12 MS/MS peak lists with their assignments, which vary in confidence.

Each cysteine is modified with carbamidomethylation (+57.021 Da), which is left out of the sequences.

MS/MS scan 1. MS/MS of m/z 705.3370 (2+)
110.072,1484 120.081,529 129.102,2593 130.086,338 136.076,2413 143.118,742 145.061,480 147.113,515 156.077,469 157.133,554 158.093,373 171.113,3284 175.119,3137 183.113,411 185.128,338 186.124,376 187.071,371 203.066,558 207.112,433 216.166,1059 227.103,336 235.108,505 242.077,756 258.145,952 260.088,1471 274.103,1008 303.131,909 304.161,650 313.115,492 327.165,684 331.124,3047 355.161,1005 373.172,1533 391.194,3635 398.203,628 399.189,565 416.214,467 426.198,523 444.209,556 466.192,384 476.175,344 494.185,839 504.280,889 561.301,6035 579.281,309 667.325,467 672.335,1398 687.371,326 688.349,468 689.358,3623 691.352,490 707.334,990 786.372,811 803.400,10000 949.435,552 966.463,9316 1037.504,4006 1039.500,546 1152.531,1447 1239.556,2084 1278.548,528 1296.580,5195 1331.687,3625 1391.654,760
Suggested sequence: unknown
Precursor neutral mass: 1408.659 Da

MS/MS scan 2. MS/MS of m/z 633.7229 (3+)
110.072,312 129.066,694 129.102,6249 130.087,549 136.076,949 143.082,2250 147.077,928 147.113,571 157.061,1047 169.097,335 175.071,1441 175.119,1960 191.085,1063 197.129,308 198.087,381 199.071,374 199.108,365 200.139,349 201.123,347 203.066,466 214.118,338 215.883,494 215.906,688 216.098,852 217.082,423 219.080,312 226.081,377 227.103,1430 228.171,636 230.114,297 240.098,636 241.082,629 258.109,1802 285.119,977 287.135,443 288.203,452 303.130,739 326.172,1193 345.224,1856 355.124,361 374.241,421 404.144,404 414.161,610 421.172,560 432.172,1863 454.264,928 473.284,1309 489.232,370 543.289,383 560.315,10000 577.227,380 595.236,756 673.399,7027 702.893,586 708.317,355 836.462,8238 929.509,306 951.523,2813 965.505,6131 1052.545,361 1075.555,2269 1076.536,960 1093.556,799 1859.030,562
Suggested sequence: no confident match
Precursor neutral mass: 1898.147 Da

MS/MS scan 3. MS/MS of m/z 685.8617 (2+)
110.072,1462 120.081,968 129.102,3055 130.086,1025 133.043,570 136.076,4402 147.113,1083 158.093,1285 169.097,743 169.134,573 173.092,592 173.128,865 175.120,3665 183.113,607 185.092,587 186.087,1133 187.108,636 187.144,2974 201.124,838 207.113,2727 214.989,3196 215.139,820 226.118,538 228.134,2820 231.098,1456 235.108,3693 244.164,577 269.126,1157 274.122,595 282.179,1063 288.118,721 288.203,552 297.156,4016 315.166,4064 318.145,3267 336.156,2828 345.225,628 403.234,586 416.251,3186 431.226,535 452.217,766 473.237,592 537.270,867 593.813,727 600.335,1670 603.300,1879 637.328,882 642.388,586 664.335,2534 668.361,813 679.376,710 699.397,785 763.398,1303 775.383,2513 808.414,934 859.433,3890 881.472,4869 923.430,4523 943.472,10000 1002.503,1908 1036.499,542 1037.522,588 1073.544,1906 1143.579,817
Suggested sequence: INSLPAPVTDSEK 0.75
Precursor neutral mass: 1369.709 Da
Labelled peaks: y1 at 147.113 | y7 at 775.383 | y9 at 943.472 | y11 at 1143.579 | b2 at 228.134 | b3 at 315.166 | y1-H2O at 129.102 | y1-NH3 at 130.086 | b3-H2O at 297.156 | LPA internal at 282.179

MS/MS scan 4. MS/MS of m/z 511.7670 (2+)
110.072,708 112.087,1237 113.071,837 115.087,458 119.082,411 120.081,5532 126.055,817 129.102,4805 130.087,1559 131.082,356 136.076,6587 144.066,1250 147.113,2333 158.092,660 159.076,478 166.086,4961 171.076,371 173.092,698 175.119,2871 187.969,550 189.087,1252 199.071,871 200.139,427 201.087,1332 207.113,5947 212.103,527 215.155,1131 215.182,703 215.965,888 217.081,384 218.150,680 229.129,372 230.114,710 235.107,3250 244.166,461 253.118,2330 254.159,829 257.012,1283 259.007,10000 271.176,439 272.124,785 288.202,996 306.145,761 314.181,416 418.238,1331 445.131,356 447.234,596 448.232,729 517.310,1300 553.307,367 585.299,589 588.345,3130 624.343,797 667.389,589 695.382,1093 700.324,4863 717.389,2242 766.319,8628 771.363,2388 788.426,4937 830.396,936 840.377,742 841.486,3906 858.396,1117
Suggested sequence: AYAEAVTAAR 0.95
Calculated mass: 1021.5193 Da | Share of listed intensity explained: 31% | Precursor neutral mass: 1021.519 Da
Labelled peaks: y1 at 175.119 | y4 at 418.238 | y5 at 517.310 | y6 at 588.345 | y7 at 717.389 | y8 at 788.426 | b2 at 235.107 | b3 at 306.145 | y1-NH3 at 158.092 | y2-NH3 at 229.129 | a2 at 207.113 | AEA internal at 272.124 | imm. R-NH3 at 112.087 | imm. Y at 136.076

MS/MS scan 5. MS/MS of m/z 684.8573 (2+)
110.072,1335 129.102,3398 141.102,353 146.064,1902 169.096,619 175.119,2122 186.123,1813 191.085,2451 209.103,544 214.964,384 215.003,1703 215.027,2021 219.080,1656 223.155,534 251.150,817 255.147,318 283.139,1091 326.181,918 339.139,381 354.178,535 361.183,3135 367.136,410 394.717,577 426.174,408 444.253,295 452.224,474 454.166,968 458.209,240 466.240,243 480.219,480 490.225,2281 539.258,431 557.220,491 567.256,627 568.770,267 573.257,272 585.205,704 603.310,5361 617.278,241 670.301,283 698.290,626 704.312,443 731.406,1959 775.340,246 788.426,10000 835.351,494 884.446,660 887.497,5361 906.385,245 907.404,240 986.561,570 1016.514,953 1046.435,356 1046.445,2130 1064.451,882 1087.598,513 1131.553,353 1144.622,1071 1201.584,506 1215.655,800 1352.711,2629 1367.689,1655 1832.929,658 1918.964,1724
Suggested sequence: KTASSYKELEGR 0.35
Precursor neutral mass: 1367.700 Da
Labelled peaks: y1 at 175.119 | y3 at 361.183 | y5 at 603.310 | y6 at 731.406

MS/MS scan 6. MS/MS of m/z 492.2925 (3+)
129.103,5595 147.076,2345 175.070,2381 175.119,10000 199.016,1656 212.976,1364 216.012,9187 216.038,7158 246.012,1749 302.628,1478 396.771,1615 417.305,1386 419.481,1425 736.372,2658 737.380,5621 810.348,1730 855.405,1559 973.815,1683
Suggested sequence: no peptide assigned
Precursor neutral mass: 1473.856 Da

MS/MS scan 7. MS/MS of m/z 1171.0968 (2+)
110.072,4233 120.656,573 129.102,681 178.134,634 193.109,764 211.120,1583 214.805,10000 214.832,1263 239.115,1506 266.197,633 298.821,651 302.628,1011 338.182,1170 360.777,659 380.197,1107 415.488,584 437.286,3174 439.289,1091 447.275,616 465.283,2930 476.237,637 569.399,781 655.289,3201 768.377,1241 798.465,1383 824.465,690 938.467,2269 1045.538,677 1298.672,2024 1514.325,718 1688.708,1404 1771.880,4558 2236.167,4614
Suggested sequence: unidentified
Precursor neutral mass: 2340.179 Da

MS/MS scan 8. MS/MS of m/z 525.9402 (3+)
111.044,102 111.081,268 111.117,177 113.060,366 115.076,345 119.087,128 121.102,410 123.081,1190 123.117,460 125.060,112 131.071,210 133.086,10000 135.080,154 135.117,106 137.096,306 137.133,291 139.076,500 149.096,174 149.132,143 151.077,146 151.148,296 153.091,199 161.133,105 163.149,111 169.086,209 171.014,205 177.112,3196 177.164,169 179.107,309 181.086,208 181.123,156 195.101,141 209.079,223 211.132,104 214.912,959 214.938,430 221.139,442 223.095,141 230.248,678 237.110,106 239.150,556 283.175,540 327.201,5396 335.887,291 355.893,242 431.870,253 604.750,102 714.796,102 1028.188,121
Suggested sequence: unassigned
Precursor neutral mass: 1574.799 Da

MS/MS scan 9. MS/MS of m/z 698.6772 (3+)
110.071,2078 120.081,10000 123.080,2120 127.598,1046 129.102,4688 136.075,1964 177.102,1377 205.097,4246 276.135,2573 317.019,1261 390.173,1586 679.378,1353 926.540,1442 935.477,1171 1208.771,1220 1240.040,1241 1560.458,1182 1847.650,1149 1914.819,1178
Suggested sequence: FGAADTFKLPDEIDIAHFS 0.60
Precursor neutral mass: 2093.010 Da
Labelled peaks: y3 at 390.173 | b2 at 205.097 | b3 at 276.135 | a2 at 177.102 | imm. H at 110.071 | imm. F at 120.081

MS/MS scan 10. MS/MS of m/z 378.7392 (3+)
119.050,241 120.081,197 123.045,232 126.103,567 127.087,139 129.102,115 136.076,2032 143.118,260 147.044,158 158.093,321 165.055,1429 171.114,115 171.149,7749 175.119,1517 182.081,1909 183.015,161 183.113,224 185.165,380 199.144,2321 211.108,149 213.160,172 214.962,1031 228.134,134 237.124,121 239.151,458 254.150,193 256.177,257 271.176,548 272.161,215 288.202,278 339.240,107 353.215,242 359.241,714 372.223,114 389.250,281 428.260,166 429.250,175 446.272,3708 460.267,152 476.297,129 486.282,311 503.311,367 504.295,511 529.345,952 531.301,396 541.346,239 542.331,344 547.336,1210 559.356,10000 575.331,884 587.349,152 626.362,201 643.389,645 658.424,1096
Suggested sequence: not identified
Precursor neutral mass: 1133.196 Da

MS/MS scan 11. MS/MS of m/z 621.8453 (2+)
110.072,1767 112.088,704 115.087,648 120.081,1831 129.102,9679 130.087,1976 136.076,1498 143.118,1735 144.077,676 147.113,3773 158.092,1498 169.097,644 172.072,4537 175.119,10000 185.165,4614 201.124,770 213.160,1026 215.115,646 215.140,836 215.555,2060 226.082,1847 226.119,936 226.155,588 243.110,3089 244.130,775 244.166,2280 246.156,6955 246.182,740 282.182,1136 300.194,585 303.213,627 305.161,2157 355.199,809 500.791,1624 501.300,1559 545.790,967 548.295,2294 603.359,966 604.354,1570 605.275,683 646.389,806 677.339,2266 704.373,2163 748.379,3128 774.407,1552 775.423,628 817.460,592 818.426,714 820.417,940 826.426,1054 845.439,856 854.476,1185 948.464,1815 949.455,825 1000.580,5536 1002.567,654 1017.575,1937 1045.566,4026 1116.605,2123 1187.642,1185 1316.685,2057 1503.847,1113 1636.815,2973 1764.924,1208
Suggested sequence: NGAPEKWTLVK 0.80
Precursor neutral mass: 1241.676 Da
Labelled peaks: y1 at 147.113 | y2 at 246.182 | y5 at 646.389 | y8 at 1000.580 | y8++ at 500.791 | b2 at 172.072 | b3 at 243.110 | y1-H2O at 129.102 | y1-NH3 at 130.087 | b3-NH3 at 226.082 | a2 at 144.077 | a3 at 215.115 | GAP internal at 226.119 | PEK internal at 355.199

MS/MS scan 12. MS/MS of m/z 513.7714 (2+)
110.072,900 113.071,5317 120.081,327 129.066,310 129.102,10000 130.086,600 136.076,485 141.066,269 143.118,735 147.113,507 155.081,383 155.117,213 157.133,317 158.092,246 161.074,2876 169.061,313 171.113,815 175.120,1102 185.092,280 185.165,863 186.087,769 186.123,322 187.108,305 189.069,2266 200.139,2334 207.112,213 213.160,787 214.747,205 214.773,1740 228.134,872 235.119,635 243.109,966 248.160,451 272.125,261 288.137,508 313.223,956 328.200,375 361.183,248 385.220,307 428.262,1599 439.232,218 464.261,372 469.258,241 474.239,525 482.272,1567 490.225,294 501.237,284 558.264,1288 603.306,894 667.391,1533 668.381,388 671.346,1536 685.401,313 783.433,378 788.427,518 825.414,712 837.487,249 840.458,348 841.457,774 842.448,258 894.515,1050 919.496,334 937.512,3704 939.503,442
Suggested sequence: GQGIIGPNDR 0.85
Calculated mass: 1025.5254 Da | Share of listed intensity explained: 12% | Precursor neutral mass: 1025.528 Da
Labelled peaks: y1 at 175.120 | y4 at 501.237 | y5 at 558.264 | y6 at 671.346 | y8 at 841.457 | b2 at 186.087 | b3 at 243.109 | b2-NH3 at 169.061 | a2 at 158.092

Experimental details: The sample derives from Brachypodium distachyon. enzyme=trypsin. Measurements were performed with Q Exactive HF as the instrument. Note that fragments of known charge are reported as if singly charged.